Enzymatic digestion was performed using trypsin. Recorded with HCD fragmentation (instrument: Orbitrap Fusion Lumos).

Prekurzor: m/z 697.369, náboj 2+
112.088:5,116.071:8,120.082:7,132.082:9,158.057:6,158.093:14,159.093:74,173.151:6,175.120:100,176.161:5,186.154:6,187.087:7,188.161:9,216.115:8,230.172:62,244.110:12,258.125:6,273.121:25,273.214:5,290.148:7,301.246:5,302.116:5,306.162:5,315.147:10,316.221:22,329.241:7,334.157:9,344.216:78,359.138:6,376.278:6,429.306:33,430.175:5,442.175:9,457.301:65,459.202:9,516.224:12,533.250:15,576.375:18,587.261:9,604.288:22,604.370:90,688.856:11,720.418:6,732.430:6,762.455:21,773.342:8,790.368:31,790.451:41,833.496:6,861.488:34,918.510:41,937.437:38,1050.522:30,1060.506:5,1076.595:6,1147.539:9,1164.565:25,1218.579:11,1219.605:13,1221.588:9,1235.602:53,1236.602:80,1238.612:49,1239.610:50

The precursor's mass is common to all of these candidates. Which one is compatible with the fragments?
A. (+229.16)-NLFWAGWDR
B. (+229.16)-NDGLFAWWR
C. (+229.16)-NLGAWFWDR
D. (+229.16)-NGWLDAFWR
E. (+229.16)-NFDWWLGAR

Answer A: (+229.16)-NLFWAGWDR. Matched b and y ions per candidate: 13 for A, 4 for B, 8 for C, 4 for D and 4 for E.

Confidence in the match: confident
Peak identities:
112.088 R-NH3 immonium
120.082 F immonium
158.093 y1-NH3
159.093 W immonium
175.120 y1
216.115 int GW-CO
230.172 intact tag
244.110 int GW
258.125 y4-H2O^2+
273.121 y2-NH3
290.148 y2
302.116 int WD
306.162 int FW-CO
315.147 int WAG
316.221 a1
334.157 int FW
344.216 b1
359.138 int GWD
429.306 a2
430.175 int AGWD
457.301 b2
459.202 y3-NH3
516.224 y4-NH3
533.250 y4
576.375 a3
587.261 y5-NH3
604.288 y5
604.370 b3
688.856 prec-NH3^2+
762.455 a4
773.342 y6-NH3
790.368 y6
790.451 b4
833.496 a5
861.488 b5
918.510 b6
937.437 y7
1050.522 y8